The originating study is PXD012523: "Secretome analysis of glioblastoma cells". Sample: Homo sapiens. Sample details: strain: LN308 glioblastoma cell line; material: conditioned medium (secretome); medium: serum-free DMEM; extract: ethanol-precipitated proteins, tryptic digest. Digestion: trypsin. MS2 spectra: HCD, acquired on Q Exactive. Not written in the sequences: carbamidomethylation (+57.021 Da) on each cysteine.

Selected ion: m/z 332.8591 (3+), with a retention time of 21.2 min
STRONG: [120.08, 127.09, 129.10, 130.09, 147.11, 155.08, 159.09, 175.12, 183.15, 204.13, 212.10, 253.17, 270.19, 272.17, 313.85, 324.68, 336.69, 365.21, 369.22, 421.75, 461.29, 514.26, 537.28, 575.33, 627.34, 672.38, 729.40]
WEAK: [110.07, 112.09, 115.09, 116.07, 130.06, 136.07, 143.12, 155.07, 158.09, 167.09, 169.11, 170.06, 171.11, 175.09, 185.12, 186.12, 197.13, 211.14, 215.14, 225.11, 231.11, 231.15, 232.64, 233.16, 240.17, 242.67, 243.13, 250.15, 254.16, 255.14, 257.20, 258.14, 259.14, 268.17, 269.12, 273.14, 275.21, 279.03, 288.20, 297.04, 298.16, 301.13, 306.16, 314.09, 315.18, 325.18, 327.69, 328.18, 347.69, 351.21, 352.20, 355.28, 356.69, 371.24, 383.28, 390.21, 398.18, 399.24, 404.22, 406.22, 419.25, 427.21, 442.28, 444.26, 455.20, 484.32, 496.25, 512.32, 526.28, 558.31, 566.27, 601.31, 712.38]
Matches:
- GPLGPNWKK (prob. 99%)
Mods: none
Chemical formula: C47H73N13O11
Calculated monoisotopic mass: 995.5553 Da
Precursor mass error: +0.2 ppm
Backbone bonds with an ion: 8 of 8
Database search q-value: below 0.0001
Taxon: Homo sapiens
Fragment ions:
ion	m/z
a2	127.09
y1-18	129.10
y1-17	130.09
internal LG-28	143.12
y1	147.11
b2	155.08
imm(W)	159.09
internal LG	171.11
internal PL-28	183.15
internal PL	211.14
internal PN	212.10
y3(2+)	231.15
a3	240.17
b3-18	250.15
y2-18	257.20
b3	268.17
internal GPN	269.12
internal NW-28	273.14
y2	275.21
internal NW	301.13
y8(3+)	313.85
internal WK	315.18
b4	325.18
y5-17(2+)	328.18
y5(2+)	336.69
y6-17(2+)	356.69
y6(2+)	365.21
internal PNW	398.18
y7(2+)	421.75
y3-17	444.26
internal GPNW	455.20
y3	461.29
internal PNWK	526.28
y4-17	558.31
y4	575.33
y5	672.38
y6-17	712.38
y6	729.40